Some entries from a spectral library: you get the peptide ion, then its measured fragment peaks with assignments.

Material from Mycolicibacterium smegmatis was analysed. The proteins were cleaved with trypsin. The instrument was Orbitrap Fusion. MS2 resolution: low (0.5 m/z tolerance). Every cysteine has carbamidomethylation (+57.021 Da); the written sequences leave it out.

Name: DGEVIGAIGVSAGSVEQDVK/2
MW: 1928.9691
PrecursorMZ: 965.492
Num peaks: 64
129.1 20 y1-18
130.1 19
147.1 14 y1
173.1 14 b2
175.1 18
185.1 16
200.1 15
201.0 10
226.1 13
229.1 14
242.1 11
244.1 13
246.1 13 y2
274.0 14
286.1 22
300.1 16
301.3 17
302.1 100 b3
303.1 23
341.2 20
355.2 20
357.1 14
373.2 25 a4
384.2 17
401.1 52 b4
402.2 19 b4 13C
415.2 17
430.1 15
452.2 15
454.4 16
456.5 15
472.3 16 y4-17
489.3 15 y4
514.3 13 b5
529.2 20
530.3 15
543.4 14 a6
558.2 12
571.2 18 b6
600.2 11
614.3 18 a7
618.2 18 y5
642.4 25 b7
681.6 12
687.2 11
699.3 11
704.8 11
717.5 11 y6
806.3 10
861.5 22 y8
862.4 17
907.9 13
932.5 13 y9
967.5 12
1019.6 45 y10
1020.4 24 y10 13C
1118.6 11 y11
1119.6 14
1175.6 63 y12
1176.6 35 y12 13C
1177.5 11
1288.7 22 y13
1289.7 21 y13 13C
1417.7 11
Estimated confidence: high

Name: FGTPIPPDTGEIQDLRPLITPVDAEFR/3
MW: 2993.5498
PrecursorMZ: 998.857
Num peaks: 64
120.2 5
136.1 6
159.1 5
171.1 6
175.1 10 y1
183.2 18
199.2 5
205.1 5 b2
211.1 11
213.2 5
217.1 6
242.1 7
243.1 6
260.2 6
270.2 5
284.2 9
306.1 5 b3
307.2 5
322.2 9 y2
359.2 7
374.2 6
385.3 6 b4-18
403.2 6 b4
416.3 6
470.3 7
498.4 7 b5-18
499.2 5
522.3 16 y4
523.5 10
526.3 6
612.5 6
618.4 6
763.8 12 y13^2
764.5 24
765.2 5
795.1 7
824.5 5
827.8 100
882.7 5
942.3 7 y16^2
953.4 13
954.5 6
979.8 5
993.6 5
1035.3 7 y18^2
1036.2 6
1052.3 12
1053.0 7
1080.2 5
1086.0 18 y19^2
1086.7 14
1143.5 23 y20^2
1144.2 14
1145.4 6
1163.5 5
1192.0 12 y21^2
1192.8 19
1231.6 7
1232.4 5
1240.5 49 y22^2
1241.2 73
1242.2 9
1297.9 5
1346.1 6
Estimated confidence: high

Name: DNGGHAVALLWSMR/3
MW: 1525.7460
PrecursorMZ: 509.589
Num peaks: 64
120.2 51
121.2 6
130.1 10
136.1 16
154.8 6
157.1 5 y1-18
158.2 7 y1-17
159.2 31 imm. W
160.1 5
162.0 5
166.0 7
170.1 6
175.1 29 y1
185.1 9
191.3 5
195.0 10
199.2 7
217.2 6
221.1 5
239.1 35
240.1 6
245.2 5
275.1 13
281.8 16
303.3 12
305.2 7
306.2 7 y2
320.1 6
322.3 7
376.2 6 y3-17
393.3 33 y3
394.3 5 y3 13C
429.3 7
455.2 10
465.2 12
481.3 7 b5
483.3 23
484.2 8
485.3 7
507.4 11
535.2 6 b6-17
545.3 5
552.2 14 b6
579.3 61 y4
580.2 19 y4 13C
589.0 100
590.0 12
623.4 7
632.4 8
646.5 9
651.3 11 b7
692.4 23 y5
693.4 7 y5 13C
703.6 17
704.5 17
705.3 6
722.3 29 b8
723.4 9 b8 13C
806.7 4
835.4 15 b9
836.4 6 b9 13C
857.4 28
858.4 10
876.4 4 y7
Estimated confidence: high

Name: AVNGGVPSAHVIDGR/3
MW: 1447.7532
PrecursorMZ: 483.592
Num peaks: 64
129.2 21
136.1 25
143.1 100 a2
147.1 17
171.1 34 b2
172.1 44
173.1 21
175.2 34 y1
181.2 37
185.2 11
187.2 17
192.0 11
199.2 32
201.0 26
207.1 15
209.1 48
212.2 12
217.1 18
229.1 73
232.2 67 y2
233.1 11
234.2 31
235.1 29
255.1 24
260.1 13
276.3 18
329.8 14
342.0 12 b4 or b8^2
344.0 12
348.8 35 y6^2
375.4 14 y7-18^2
384.4 17 y7^2
393.2 16
400.1 16
402.4 24
409.5 21
427.5 27
433.1 17
460.3 27 y4
465.3 15
474.4 18
476.4 96 y9^2
516.3 13
526.3 17 y10^2
559.3 30 y5
587.4 19
603.3 14
604.4 35
605.4 23
622.1 14
625.3 14
696.4 17 y6
704.4 77
705.5 35
720.4 15
740.4 32
757.4 42
758.3 34
767.3 15 y7
828.6 60
829.5 18
854.5 16 y8
951.5 69 y9
952.5 35 y9 13C
Estimated confidence: high

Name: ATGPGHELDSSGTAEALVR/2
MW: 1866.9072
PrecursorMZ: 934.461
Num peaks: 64
129.2 92
130.2 15
172.1 16
175.1 74 y1
183.2 15
201.1 12
226.2 33
244.2 15
267.2 14
274.1 14 y2
288.2 16
313.3 14
341.2 15
350.2 13
385.1 13
417.3 23
421.2 18
432.1 21
458.3 20 y4
475.3 13
493.2 18 a6
503.3 14 b6-18
521.3 25 b6
534.3 15
622.2 17 a7
649.2 16
650.3 29 b7
651.5 13 b7 13C
698.3 15
743.3 29
762.4 45
763.1 45
764.1 15
801.5 41
816.5 17 y8
820.0 20 y16^2
820.6 34
826.5 26
848.7 100 y17^2
849.6 27
870.4 35
894.0 33
899.5 27
902.8 48
925.8 63 precursor-18^2
926.5 41
974.6 24
975.6 26
990.6 56 y10
991.5 29 y10 13C
992.5 16
1042.6 31
1043.6 15
1105.6 38 y11
1106.6 30 y11 13C
1170.6 14
1171.6 20
1172.6 14
1218.7 46 y12
1219.7 46
1298.7 31
1299.7 36
1347.7 36 y13
1348.7 27 y13 13C
Estimated confidence: high